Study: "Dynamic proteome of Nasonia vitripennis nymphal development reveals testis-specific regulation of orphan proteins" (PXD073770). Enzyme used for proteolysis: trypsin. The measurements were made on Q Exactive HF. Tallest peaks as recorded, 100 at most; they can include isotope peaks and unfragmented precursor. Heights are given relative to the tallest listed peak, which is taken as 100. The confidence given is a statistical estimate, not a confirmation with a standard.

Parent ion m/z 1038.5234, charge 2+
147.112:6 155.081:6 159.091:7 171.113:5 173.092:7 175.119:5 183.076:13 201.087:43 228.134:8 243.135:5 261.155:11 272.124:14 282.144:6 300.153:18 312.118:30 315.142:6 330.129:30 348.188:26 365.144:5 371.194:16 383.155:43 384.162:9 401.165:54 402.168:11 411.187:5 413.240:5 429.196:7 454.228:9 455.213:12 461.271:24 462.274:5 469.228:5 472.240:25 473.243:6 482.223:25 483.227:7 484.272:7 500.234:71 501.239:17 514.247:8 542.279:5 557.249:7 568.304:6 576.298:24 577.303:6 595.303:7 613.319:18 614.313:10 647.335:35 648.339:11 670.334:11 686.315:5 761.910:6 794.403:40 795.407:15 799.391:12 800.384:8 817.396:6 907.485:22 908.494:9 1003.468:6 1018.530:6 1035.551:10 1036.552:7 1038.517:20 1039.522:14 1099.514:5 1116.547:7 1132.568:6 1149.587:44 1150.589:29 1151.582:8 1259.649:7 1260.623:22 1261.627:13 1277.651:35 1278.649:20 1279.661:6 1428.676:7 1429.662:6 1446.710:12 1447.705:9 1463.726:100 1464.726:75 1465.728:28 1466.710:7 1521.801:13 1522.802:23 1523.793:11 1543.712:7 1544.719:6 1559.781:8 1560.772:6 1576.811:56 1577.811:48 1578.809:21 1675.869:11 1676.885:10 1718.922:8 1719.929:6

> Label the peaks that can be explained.
m/z 147.112: y1
m/z 159.091: immonium W
m/z 171.113: internal AV
m/z 173.092: a2
m/z 183.076: b2-18
m/z 201.087: b2
m/z 261.155: y2
m/z 272.124: internal AEA
m/z 282.144: internal EAV-18
m/z 300.153: internal EAV
m/z 312.118: b3-18
m/z 315.142: internal WQ
m/z 330.129: b3
m/z 348.188: y3
m/z 371.194: internal AEAV
m/z 383.155: b4-18
m/z 401.165: b4
m/z 402.168: b4+i
m/z 413.240: internal EAVI
m/z 461.271: y4
m/z 462.274: y4+i
m/z 472.240: a5
m/z 473.243: a5+i
m/z 482.223: b5-18
m/z 483.227: b5-18+i
m/z 500.234: b5
m/z 501.239: b5+i
m/z 557.249: internal WQNQ
m/z 576.298: y5
m/z 577.303: y5+i
m/z 595.303: b6-18
m/z 613.319: b6
m/z 647.335: y6
m/z 648.339: y6+i
m/z 794.403: y7
m/z 795.407: y7+i
m/z 799.391: b7
m/z 907.485: y8
m/z 908.494: y8+i
m/z 1035.551: y9
m/z 1036.552: y9+i
m/z 1038.517: prec(2+)
m/z 1132.568: y10-17
m/z 1149.587: y10
m/z 1150.589: y10+i
m/z 1260.623: y11-17
m/z 1261.627: y11-17+i
m/z 1277.651: y11
m/z 1278.649: y11+i
m/z 1279.661: y11+2i
m/z 1446.710: y12-17
m/z 1447.705: y12-17+i
m/z 1463.726: y12
m/z 1464.726: y12+i
m/z 1465.728: y12+2i
m/z 1559.781: y13-17
m/z 1560.772: y13-17+i
m/z 1576.811: y13
m/z 1577.811: y13+i
m/z 1578.809: y13+2i
m/z 1675.869: y14
m/z 1676.885: y14+i

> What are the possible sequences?
* EAEAVIWQNQLFADLSNK	almost certain, 99%

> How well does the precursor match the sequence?
Theoretical m/z 1038.5235; mass error -0.1 ppm.

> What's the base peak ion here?
m/z 1463.726 corresponds to y12, i.e. the last 12 residues (WQNQLFADLSNK), charge 1+.

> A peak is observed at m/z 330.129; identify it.
At m/z 330.129 the ion is b3, which denotes the first 3 residues (EAE), charge 1+.